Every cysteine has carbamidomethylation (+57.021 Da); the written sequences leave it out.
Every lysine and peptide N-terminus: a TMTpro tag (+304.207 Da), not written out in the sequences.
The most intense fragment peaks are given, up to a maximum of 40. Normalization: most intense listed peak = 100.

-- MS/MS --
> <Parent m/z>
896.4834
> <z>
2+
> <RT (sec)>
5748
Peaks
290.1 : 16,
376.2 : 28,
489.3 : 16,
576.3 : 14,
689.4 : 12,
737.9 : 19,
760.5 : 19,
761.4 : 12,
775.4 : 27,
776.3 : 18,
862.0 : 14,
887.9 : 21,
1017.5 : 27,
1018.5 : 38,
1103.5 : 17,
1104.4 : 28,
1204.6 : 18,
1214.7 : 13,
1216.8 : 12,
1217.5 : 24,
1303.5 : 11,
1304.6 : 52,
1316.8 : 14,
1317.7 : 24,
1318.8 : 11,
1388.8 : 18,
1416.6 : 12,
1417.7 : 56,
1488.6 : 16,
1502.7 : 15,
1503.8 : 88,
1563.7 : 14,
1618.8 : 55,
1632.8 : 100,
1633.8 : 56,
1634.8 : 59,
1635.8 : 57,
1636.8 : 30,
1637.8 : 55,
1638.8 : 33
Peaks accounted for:
290.1 y2
775.4 y6
1103.5 y9
1303.5 y11
1416.6 y12
376.2 b1
489.3 b2
576.3 b3
689.4 b4
760.5 b5
1017.5 b7
1316.8 b9
1502.7 b11
761.4 b5 13C
What it could be:
1. ALSLAQEWLADDR (99%)
Modifications: only the fixed ones | Error: +1.9 ppm | Backbone bonds with an ion: 8 of 12 | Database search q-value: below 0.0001 | Taxon: Streptomyces formicae | Order not shown by the fragments: Q6-E7, W8-L9, A10-D11, D12-R13

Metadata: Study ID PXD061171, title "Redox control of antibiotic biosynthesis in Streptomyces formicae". Sampled organism(s): Streptomyces formicae. Conditions of this sample: material: whole-cell biomass; medium: SFM agar; time: 5 days growth. Digestion was done with trypsin. Mass spectrometer Orbitrap Eclipse, fragmentation CID. The fragment scans are low resolution (about ±0.5 m/z).